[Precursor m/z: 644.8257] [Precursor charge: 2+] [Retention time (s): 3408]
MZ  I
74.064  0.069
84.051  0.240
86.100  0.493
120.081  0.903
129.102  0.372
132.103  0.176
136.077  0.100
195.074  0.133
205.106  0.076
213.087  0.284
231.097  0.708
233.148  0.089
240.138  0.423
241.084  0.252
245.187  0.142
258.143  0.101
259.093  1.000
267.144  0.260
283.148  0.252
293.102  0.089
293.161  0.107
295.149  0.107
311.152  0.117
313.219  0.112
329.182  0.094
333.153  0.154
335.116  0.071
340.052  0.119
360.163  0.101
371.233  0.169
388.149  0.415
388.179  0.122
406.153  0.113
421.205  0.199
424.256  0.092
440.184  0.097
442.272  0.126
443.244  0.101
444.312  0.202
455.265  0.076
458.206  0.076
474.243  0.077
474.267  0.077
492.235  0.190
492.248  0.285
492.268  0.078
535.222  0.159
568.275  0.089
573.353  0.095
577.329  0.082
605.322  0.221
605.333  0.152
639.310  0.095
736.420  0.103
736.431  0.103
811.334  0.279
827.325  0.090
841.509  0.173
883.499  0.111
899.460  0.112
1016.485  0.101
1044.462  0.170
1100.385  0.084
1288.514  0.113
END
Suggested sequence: EEFFYEKAIL
Estimated confidence: high
Mods: none
Chemical formula: C63H89N11O18
Mass error: -1.4 ppm
Explained intensity: 44%
Cleavages seen: 7 of 9
Organism: Homo sapiens
Annotated peaks: 259.093 [b2], 120.081 [Imm-F], 231.097 [a2], 388.149 [b3-H2O], 241.084 [b2-H2O], 444.312 [y4], 421.205 [internal-YEK], 132.103 [y1], 1044.462 [b8], 535.222 [b4-H2O], 245.187 [y2], 406.153 [b3], 313.219 [internal-KAI], 883.499 [y7], 736.420 [y6], 136.077 [Imm-Y], 573.353 [y5], 329.182 [internal-EKA], 827.325 [b6-H2O], 568.275 [internal-FYEK], 458.206 [internal-FFY]

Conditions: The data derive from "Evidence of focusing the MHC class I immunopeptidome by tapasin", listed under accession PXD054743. Origin (species): Homo sapiens. The study asks whether the peptide-editing chaperone tapasin focuses the MHC class I peptide repertoire toward high-affinity ligands. MHC class I peptides were eluted from 721.220 cells engineered to express tapasin and one of three closely related allomorphs: HLA-B*44:02 (tapasin dependent), HLA-B*44:05 (tapasin independent) or HLA-B*44:05 W147A (tapasin dependent). The peptides of each line were fractionated into pools and analysed by mass spectrometry. Conditions of this sample: strain: LCL 721.220; material: B-lymphoblast cell line; genotype: HLA-B*44:05 with tapasin; extract: MHC class I immunoaffinity purified peptides, acid eluted; fraction: 1. No protease was used to prepare these peptides. Instrument for these spectra: TripleTOF 5600.